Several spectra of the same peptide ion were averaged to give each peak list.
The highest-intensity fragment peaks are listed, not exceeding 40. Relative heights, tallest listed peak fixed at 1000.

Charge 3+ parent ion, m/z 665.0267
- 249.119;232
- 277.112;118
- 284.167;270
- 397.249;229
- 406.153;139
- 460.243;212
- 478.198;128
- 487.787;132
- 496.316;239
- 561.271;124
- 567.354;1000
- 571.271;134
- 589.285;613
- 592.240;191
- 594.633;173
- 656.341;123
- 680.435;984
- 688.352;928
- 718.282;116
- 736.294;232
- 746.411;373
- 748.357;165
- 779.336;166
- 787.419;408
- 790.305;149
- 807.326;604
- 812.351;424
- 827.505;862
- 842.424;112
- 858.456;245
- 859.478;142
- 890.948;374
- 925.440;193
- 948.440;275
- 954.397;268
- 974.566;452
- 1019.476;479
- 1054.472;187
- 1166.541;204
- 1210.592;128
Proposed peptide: IVPHDQNSGAFFIAVLHK (confidence 99%)
Modified residues: none
Theoretical neutral mass: 1992.0581 Da
Bonds covered: 10 of 17
Residues the ladder does not order: I1-V2, H4-G9, H17-K18
Fragment matches: y2+ (284.17); y3+ (397.25); int(PHDQ) (478.20); y8++ (487.79); y4+ (496.32); y5+ (567.35); int(PHDQN) (592.24); y6+ (680.44); y7+ (827.51); y15++ (842.42); y16++ (890.95); b9+ (948.44); y8+ (974.57); b10+ (1019.48); b11+ (1166.54)

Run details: The sample derives from Zea mays. Acquired with CID fragmentation.